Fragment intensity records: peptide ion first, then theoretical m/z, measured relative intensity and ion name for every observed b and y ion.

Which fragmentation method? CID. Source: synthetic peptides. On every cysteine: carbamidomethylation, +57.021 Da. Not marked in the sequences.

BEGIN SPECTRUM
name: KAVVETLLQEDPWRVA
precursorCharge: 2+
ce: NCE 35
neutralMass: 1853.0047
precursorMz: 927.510
299.2078:2 (b3) / 345.2245:3 (y3) /
398.2762:2 (b4) / 427.7709:2 (b8^2) /
491.8002:2 (b9^2) / 527.3188:9 (b5) /
531.3038:4 (y4) / 556.3215:2 (b10^2) /
557.2880:3 (y9^2) / 613.8350:4 (b11^2) /
628.3665:86 (b6) / 662.3614:3 (b12^2) /
664.3539:3 (y11^2) / 728.8752:4 (y12^2) /
741.4505:18 (b7) / 743.3835:21 (y6) /
755.4010:8 (b13^2) / 778.4094:6 (y13^2) /
827.9436:12 (y14^2) / 833.4516:53 (b14^2) /
854.5346:40 (b8) / 863.4622:11 (y15^2) /
872.4261:22 (y7) / 882.9858:100 (b15^2) /
982.5931:15 (b9) / 1000.4847:19 (y8) /
1111.6357:15 (b10) / 1113.5687:23 (y9) /
1226.6627:58 (b11) / 1323.7155:2 (b12) /
1327.7004:13 (y11) / 1456.7430:10 (y12) /
1509.7948:3 (b13) / 1555.8115:6 (y13) /
1654.8799:2 (y14) / 1725.9170:3 (y15)
END SPECTRUM

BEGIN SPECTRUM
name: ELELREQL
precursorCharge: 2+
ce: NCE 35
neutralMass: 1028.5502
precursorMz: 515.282
243.1339:38 (b2) / 260.1605:16 (y2) /
273.1557:1 (y4^2) / 329.6978:1 (y5^2) /
372.1765:20 (b3) / 385.7058:39 (b6^2) /
389.2031:19 (y3) / 394.2191:28 (y6^2) /
449.7351:100 (b7^2) / 450.7611:35 (y7^2) /
485.2606:10 (b4) / 545.3042:85 (y4) /
641.3617:27 (b5) / 658.3882:60 (y5) /
770.4043:18 (b6) / 787.4308:50 (y6) /
898.4629:11 (b7) / 900.5149:2 (y7)
END SPECTRUM

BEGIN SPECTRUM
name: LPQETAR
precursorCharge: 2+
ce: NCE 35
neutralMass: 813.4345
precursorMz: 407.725
211.1441:4 (b2) / 246.1561:2 (y2) /
302.6561:5 (y5^2) / 347.2037:4 (y3) /
351.1825:100 (y6^2) / 468.2453:2 (b4) /
476.2463:7 (y4) / 604.3049:16 (y5) /
701.3577:4 (y6)
END SPECTRUM

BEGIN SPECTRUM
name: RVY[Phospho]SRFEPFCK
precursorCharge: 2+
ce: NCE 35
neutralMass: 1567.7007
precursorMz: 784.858
256.1768:1 (b2) / 307.1435:11 (y2) /
340.6573:2 (y5^2) / 371.6734:1 (b5^2) /
414.1915:2 (y6^2) / 454.2119:5 (y3) /
492.2420:1 (y7^2) / 499.2065:3 (b3) /
509.7289:11 (b7^2) / 535.7581:1 (y8^2) /
551.2646:56 (y4) / 558.2553:9 (b8^2) /
586.2385:4 (b4) / 631.7896:34 (b9^2) /
657.2728:7 (y9^2) / 680.3073:15 (y5) /
706.8071:2 (y10^2) / 711.8049:86 (b10^2) /
742.3396:11 (b5) / 827.3756:6 (y6) /
889.4080:10 (b6) / 983.4767:2 (y7) /
1018.4506:100 (b7) / 1070.5088:1 (y8) /
1115.5034:4 (b8) / 1262.5718:14 (b9) /
1313.5385:2 (y9) / 1412.6068:3 (y10) /
1422.6024:2 (b10)
END SPECTRUM

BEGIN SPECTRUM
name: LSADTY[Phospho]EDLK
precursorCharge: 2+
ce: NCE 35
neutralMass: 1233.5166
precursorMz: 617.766
201.1234:15 (b2) / 260.1969:28 (y2) /
272.1605:5 (b3) / 374.1517:8 (y5^2) /
375.2238:17 (y3) / 387.1874:21 (b4) /
424.6755:8 (y6^2) / 482.1890:4 (y7^2) /
488.2351:22 (b5) / 504.2664:25 (y4) /
517.7075:53 (y8^2) / 561.2236:37 (y9^2) /
731.2648:16 (b6) / 747.2961:52 (y5) /
848.3438:65 (y6) / 860.3074:11 (b7) /
963.3707:69 (y7) / 975.3343:37 (b8) /
1034.4078:100 (y8) / 1088.4183:12 (b9) /
1121.4398:27 (y9)
END SPECTRUM

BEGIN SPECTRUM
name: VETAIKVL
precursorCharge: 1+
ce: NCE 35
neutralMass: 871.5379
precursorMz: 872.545
330.1660:2 (b3) / 359.2653:8 (y3) /
401.2031:7 (b4) / 472.3493:2 (y4) /
514.2871:23 (b5) / 543.3865:1 (y5) /
642.3821:10 (b6) / 644.4341:7 (y6) /
741.4505:100 (b7)
END SPECTRUM

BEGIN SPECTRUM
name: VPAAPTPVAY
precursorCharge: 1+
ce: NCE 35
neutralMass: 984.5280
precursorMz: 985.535
339.2027:6 (b4) / 436.2554:3 (b5) /
449.2395:50 (y4) / 537.3031:45 (b6) /
550.2871:3 (y5) / 634.3559:11 (b7) /
647.3399:100 (y6) / 718.3770:43 (y7) /
733.4243:53 (b8) / 789.4141:8 (y8) /
804.4614:67 (b9) / 886.4669:20 (y9)
END SPECTRUM

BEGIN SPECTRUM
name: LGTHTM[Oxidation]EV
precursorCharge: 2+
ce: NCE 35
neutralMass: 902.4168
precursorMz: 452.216
171.1128:2 (b2) / 247.1288:5 (y2) /
272.1605:1 (b3) / 316.6391:1 (y5^2) /
329.1549:4 (b6^2) / 394.1642:100 (y3) /
395.6736:5 (y7^2) / 409.2194:12 (b4) /
495.2119:9 (y4) / 510.2671:5 (b5) /
632.2708:1 (y5) / 657.3025:26 (b6) /
733.3185:5 (y6) / 786.3451:39 (b7) /
790.3400:7 (y7)
END SPECTRUM

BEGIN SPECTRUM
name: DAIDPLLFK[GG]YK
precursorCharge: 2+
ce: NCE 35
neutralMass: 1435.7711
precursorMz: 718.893
300.1554:9 (b3) / 310.1761:7 (y2) /
415.1823:20 (b4) / 512.2351:44 (b5) /
552.3140:21 (y3) / 569.3188:27 (y8^2) /
625.3192:10 (b6) / 625.8608:26 (y9^2) /
645.8401:1 (b10^2) / 661.3793:5 (y10^2) /
699.3824:43 (y4) / 738.4033:21 (b7) /
812.4665:17 (y5) / 885.4716:12 (b8) /
925.5505:5 (y6) / 1022.6033:100 (y7) /
1127.6095:8 (b9) / 1137.6302:53 (y8) /
1250.7144:2 (y9) / 1290.6729:5 (b10)
END SPECTRUM

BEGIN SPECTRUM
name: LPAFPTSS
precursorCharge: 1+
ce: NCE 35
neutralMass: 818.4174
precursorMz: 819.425
282.1812:7 (b3) / 294.1296:1 (y3) /
391.1823:100 (y4) / 429.2496:53 (b4) /
526.3024:6 (b5) / 538.2507:52 (y5) /
609.2878:11 (y6) / 627.3501:15 (b6) /
706.3406:33 (y7) / 714.3821:22 (b7)
END SPECTRUM

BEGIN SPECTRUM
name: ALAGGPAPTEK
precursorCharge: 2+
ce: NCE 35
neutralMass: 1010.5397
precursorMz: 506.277
147.1128:1 (y1) / 185.1284:29 (b2) /
256.1656:14 (b3) / 276.1554:3 (y2) /
313.1870:10 (b4) / 321.6765:5 (y6^2) /
350.1872:5 (y7^2) / 370.2085:30 (b5) /
377.2031:4 (y3) / 378.6980:1 (y8^2) /
414.2165:56 (y9^2) / 467.2613:9 (b6) /
470.7585:12 (y10^2) / 474.2558:33 (y4) /
538.2984:21 (b7) / 545.2930:4 (y5) /
635.3511:3 (b8) / 642.3457:59 (y6) /
699.3672:27 (y7) / 736.3988:2 (b9) /
756.3887:55 (y8) / 827.4258:100 (y9) /
865.4414:10 (b10)
END SPECTRUM

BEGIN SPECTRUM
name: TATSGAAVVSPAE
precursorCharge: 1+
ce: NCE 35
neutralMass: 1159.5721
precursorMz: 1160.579
403.1823:4 (y4) / 489.2303:2 (b6) /
502.2508:2 (y5) / 560.2675:7 (b7) /
601.3192:9 (y6) / 659.3359:52 (b8) /
672.3563:9 (y7) / 743.3934:2 (y8) /
758.4043:96 (b9) / 800.4149:12 (y9) /
845.4363:100 (b10) / 887.4469:8 (y10) /
942.4891:4 (b11) / 988.4946:10 (y11) /
1013.5262:30 (b12)
END SPECTRUM

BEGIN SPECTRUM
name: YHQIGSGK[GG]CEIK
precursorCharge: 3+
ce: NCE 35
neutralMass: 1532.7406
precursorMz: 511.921
147.1128:7 (y1) / 215.0977:2 (b3^2) /
260.1969:76 (y2) / 271.6397:3 (b4^2) /
275.1387:2 (y4^2) / 300.1505:5 (b5^2) /
301.1295:96 (b2) / 343.6665:4 (b6^2) /
372.1772:3 (b7^2) / 389.2395:12 (y3) /
396.2076:24 (y5^2) / 424.7184:28 (y6^2) /
429.1881:34 (b3) / 468.2344:81 (y7^2) /
493.2462:100 (b8^2) / 496.7451:64 (y8^2) /
542.2722:32 (b4) / 549.2701:61 (y4) /
553.2872:14 (y9^2) / 573.2615:23 (b9^2) /
599.2936:42 (b5) / 617.3165:33 (y10^2) /
637.7828:99 (b10^2) / 685.8459:51 (y11^2) /
686.3256:65 (b6) / 694.3248:86 (b11^2) /
743.3471:9 (b7) / 791.4080:9 (y5) /
848.4294:12 (y6) / 935.4615:6 (y7) /
985.4850:3 (b8) / 992.4830:6 (y8)
END SPECTRUM